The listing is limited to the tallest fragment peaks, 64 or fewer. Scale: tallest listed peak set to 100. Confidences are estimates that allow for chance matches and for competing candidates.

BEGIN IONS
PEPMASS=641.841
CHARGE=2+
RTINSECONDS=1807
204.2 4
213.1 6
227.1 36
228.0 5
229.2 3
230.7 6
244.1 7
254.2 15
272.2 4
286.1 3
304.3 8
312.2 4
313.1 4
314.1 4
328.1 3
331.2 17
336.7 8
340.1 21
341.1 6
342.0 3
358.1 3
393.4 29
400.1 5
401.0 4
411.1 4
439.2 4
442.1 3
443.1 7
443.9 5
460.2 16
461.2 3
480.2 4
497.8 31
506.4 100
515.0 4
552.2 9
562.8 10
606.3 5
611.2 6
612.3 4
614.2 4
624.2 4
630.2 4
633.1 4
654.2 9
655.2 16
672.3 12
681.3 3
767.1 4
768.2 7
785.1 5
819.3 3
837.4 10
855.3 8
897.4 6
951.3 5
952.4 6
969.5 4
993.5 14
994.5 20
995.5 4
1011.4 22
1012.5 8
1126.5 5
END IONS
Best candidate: ASIPELPDERR (0.99)
Modified residues: none | Calculated monoisotopic mass: 1281.6677 Da | Share of listed intensity explained: 56% | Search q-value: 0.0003 | Protein match: Aspartyl/glutamyl-tRNA(Asn/Gln) amidotransferase subunit B (gatB, O30509) | Position in protein: 291-301 | Protein's organism: Bacillus subtilis | Neutral mass: 1281.667 Da
Peak annotations:
ion	m/z
a3	244.1
b3-H2O	254.2
b3	272.2
y2-H2O	313.1
y2	331.2
y6(2+)	393.4
y3-H2O	442.1
y3-NH3	443.1
y3	460.2
y3 isotope	461.2
b5-H2O	480.2
y8(2+)	506.4
y9(2+)	562.8
b6	611.2
y5-H2O	654.2
y5-NH3	655.2
y5	672.3
y7-NH3	897.4
b9	952.4
y8-H2O	993.5
y8-NH3	994.5
y8-NH3 isotope	995.5
y8	1011.4
y8 isotope	1012.5

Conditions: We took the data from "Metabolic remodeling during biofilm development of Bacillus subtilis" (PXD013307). Taxonomy: Bacillus subtilis subsp. subtilis NCIB 3610 = ATCC 6051 = DSM 10. The sample: strain: NCIB 3610; material: pellicle biofilm cells; time: 32 h. The peptides come from proteins digested with trypsin. Fragmentation mode: HCD. Expect fragment mass errors of up to 0.5 m/z.